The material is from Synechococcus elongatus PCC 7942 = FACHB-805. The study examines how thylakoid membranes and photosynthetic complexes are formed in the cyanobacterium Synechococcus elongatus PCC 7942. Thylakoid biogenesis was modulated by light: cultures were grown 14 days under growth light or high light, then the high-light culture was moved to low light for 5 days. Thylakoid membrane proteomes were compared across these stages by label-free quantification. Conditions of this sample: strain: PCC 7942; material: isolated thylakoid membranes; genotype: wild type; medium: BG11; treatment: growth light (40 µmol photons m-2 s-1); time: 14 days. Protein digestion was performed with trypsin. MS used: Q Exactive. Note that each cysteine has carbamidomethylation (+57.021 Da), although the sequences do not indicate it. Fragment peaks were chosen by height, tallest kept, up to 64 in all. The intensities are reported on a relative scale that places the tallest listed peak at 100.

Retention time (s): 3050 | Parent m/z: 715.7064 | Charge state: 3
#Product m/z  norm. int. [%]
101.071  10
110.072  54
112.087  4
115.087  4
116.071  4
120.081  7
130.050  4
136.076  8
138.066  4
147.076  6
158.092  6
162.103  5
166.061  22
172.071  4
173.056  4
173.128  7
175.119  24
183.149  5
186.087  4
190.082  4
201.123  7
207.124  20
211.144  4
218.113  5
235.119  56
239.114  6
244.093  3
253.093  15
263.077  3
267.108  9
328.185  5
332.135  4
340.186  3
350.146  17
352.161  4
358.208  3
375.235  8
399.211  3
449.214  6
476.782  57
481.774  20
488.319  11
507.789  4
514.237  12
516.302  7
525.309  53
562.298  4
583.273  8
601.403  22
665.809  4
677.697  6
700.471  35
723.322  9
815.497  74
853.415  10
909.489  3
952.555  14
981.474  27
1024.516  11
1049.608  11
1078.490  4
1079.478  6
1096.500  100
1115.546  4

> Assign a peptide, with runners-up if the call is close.
DGQGRPLEQDPHDVLLSLR [99%]

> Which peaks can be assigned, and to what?
101.071  imm. Q
110.072  imm. H
112.087  imm. R-NH3
158.092  y1-NH3
173.056  b2
173.128  int. LS-CO
175.119  y1
183.149  int. PL-CO
186.087  int. GQ
201.123  int. LS
207.124  int. PH-CO
211.144  int. PL
235.119  int. PH
244.093  int. QD
253.093  int. HD
328.185  int. DVL
340.186  int. PLE
350.146  int. DPH
352.161  int. HDV
358.208  y3-NH3
375.235  y3
399.211  int. GQGR
449.214  int. PHDV
476.782  y8²⁺
488.319  y4
514.237  b5
516.302  y9-H2O²⁺
525.309  y9²⁺
562.298  int. PHDVL
583.273  int. PLEQD
601.403  y5
665.809  b12²⁺
700.471  y6
723.322  b13²⁺
815.497  y7
853.415  b8
952.555  y8
981.474  b9
1049.608  y9
1078.490  b10-H2O
1079.478  b10-NH3
1096.500  b10

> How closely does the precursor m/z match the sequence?
The mass error is 0.0 ppm, as the calculated m/z is 715.7064.

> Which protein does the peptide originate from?
Uncharacterized protein (Synpcc7942_0013, Q31SC4), residues 104 to 122.